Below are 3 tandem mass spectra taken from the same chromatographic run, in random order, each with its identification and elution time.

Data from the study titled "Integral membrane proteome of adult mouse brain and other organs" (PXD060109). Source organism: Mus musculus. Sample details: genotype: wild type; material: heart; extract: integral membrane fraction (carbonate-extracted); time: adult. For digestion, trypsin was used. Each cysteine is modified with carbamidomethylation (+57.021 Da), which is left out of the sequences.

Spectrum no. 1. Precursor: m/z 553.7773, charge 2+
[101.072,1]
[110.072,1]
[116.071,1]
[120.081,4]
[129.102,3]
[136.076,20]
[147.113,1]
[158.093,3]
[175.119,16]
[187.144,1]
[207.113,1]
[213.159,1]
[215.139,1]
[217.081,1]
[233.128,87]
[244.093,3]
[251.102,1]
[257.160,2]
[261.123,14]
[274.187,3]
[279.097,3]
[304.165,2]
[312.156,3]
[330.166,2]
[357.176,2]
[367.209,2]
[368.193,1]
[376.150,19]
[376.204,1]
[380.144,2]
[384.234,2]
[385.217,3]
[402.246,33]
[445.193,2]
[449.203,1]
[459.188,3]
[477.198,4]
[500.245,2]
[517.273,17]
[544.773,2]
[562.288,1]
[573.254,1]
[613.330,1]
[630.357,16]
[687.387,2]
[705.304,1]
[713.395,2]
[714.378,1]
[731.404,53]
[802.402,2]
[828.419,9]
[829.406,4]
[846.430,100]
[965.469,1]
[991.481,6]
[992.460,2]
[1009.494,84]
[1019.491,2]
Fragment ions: 101.072 -> imm Q, 136.076 -> imm Y, 158.093 -> y1-17, 175.119 -> y1, 187.144 -> internal TL-28, 215.139 -> internal TL, 217.081 -> internal DT, 233.128 -> a2, 244.093 -> internal DQ, 251.102 -> internal YD-28, 257.160 -> y2-17, 261.123 -> b2, 274.187 -> y2, 279.097 -> internal YD, 312.156 -> internal DTL-18, 330.166 -> internal DTL, 357.176 -> internal LDQ, 376.150 -> b3, 380.144 -> internal YDT, 384.234 -> y3-18, 385.217 -> y3-17, 402.246 -> y3, 445.193 -> internal DTLD, 449.203 -> a4, 459.188 -> b4-18, 477.198 -> b4, 500.245 -> y4-17, 517.273 -> y4, 544.773 -> parent-18^2, 613.330 -> y5-17, 630.357 -> y5, 705.304 -> b6, 713.395 -> y6-18, 714.378 -> y6-17, 731.404 -> y6, 828.419 -> y7-18, 829.406 -> y7-17, 846.430 -> y7, 991.481 -> y8-18, 992.460 -> y8-17, 1009.494 -> y8
Ranked matches:
- PYDTLDQVR (0.99)
Elution time: 133.2 minutes

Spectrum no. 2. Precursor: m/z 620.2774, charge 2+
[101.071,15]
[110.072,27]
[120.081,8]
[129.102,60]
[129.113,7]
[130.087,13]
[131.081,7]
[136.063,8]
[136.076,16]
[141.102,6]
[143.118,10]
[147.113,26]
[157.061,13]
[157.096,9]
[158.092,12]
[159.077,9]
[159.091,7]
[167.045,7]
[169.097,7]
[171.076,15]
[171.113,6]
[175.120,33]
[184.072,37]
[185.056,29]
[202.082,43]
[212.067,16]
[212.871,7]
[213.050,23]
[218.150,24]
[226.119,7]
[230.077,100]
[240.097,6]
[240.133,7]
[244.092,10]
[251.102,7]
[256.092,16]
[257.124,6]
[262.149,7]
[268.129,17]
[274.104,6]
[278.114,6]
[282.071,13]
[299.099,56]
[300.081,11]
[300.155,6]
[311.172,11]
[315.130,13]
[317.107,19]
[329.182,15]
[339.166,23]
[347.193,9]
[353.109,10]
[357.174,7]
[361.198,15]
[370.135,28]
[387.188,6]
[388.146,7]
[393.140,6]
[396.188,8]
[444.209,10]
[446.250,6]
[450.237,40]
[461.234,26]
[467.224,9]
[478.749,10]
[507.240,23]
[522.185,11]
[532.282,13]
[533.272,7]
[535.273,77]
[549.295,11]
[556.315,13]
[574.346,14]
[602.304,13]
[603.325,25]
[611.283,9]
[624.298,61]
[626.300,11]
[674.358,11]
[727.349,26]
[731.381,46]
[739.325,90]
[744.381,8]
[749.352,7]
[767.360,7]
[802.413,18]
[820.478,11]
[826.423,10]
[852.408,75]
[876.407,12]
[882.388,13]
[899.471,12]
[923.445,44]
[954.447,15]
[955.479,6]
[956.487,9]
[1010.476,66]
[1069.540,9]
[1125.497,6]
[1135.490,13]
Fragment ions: 129.102 -> y1-18, 130.087 -> y1-17, 131.081 -> internal SA-28, 136.076 -> imm Y, 147.113 -> y1, 159.077 -> internal SA, 202.082 -> a2, 212.067 -> b2-18, 213.050 -> b2-17, 218.150 -> y2, 230.077 -> b2, 244.092 -> internal NE, 256.092 -> internal DSA-18, 274.104 -> internal DSA, 278.114 -> internal YN, 299.099 -> b3-18, 300.081 -> b3-17, 300.155 -> internal ALD, 315.130 -> internal NEA, 317.107 -> b3, 329.182 -> y3-18, 347.193 -> y3, 370.135 -> b4-18, 387.188 -> internal DSAL, 388.146 -> b4, 393.140 -> internal DYN, 444.209 -> y4-17, 461.234 -> y4, 522.185 -> internal DYNE, 624.298 -> y5, 739.325 -> y6, 852.408 -> y7, 923.445 -> y8, 1010.476 -> y9, 1125.497 -> y10
Ranked matches:
- NDSALDYNEAK (0.99)
Elution time: 45.9 minutes

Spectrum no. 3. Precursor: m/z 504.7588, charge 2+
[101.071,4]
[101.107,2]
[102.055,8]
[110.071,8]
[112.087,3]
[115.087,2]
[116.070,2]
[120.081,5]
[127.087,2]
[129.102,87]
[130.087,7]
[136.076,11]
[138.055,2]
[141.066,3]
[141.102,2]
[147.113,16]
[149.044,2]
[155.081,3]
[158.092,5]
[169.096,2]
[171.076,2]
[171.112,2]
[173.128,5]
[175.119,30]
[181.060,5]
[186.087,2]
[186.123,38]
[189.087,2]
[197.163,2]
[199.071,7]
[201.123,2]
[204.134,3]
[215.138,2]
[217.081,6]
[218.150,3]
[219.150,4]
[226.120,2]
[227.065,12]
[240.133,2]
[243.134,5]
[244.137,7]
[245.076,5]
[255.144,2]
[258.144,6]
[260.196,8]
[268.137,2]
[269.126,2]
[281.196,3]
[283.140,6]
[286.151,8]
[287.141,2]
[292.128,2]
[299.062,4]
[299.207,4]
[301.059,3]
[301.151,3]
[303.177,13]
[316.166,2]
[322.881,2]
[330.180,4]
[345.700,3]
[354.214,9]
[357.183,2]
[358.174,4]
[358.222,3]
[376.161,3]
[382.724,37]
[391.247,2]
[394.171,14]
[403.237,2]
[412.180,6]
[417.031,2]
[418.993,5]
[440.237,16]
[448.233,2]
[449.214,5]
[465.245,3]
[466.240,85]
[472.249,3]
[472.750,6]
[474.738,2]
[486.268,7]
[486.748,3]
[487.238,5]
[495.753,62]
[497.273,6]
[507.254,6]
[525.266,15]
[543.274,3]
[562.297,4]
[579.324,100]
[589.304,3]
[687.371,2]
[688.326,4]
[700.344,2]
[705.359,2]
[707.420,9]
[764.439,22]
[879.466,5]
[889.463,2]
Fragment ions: 101.071 -> imm Q, 101.107 -> imm K, 102.055 -> a1, 112.087 -> imm R-17, 136.076 -> imm Y, 158.092 -> y1-17, 175.119 -> y1, 186.123 -> internal GK, 217.081 -> a2, 227.065 -> b2-18, 245.076 -> b2, 286.151 -> y2-17, 292.128 -> internal YQ, 299.207 -> internal GKI, 301.151 -> internal DGK, 303.177 -> y2, 345.700 -> y5-17^2, 354.214 -> y5^2, 382.724 -> y6^2, 412.180 -> b4-18, 440.237 -> y7^2, 448.233 -> y3-18, 449.214 -> y3-17, 466.240 -> y3, 495.753 -> parent-18^2, 525.266 -> b5-18, 543.274 -> b5, 562.297 -> y4-17, 579.324 -> y4, 688.326 -> b6-18, 707.420 -> y5, 764.439 -> y6, 879.466 -> y7
Ranked matches:
- EDGKIYQR (0.99)
Elution time: 28.6 minutes